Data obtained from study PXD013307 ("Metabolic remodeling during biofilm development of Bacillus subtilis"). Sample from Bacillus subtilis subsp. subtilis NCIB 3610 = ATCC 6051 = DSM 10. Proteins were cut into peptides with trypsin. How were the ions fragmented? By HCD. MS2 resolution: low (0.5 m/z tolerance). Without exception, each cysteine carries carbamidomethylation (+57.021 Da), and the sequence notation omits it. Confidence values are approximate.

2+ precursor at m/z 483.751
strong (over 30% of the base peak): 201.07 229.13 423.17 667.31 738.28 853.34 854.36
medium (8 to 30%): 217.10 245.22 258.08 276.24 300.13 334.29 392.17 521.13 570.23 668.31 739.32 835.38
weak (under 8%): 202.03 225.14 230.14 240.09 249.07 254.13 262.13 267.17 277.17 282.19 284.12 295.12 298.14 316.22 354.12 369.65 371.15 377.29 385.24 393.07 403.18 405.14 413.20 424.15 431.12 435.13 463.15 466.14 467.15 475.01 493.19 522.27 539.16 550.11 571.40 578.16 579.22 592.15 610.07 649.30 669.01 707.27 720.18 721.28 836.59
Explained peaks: 229.13: b2, 667.31: y5, 853.34: y7, 738.28: y6, 201.07: a2, 423.17: y3, 854.36: y7 M+1, 739.32: y6 M+1, 334.29: y5^2, 570.23: y4, 668.31: y5 M+1, 276.24: y2, 300.13: b3, 835.38: y7-H2O, 258.08: y2-H2O, 424.15: y3 M+1, 649.30: y5-H2O, 571.40: y4 M+1, 405.14: y3-H2O, 282.19: b3-H2O
Proposed peptide: IDAPFFEK (confidence 99%)
PTMs: none
Formula: C47H67N9O13
Calculated mass: 965.4858 Da
Intensity explained: 74%
Bonds covered: 6 of 7
Protein match: Stress response protein YhaX (yhaX, O07539)
Residues: 75-82
Neutral mass: 965.487 Da
Order not fixed by the main ion series: E7-K8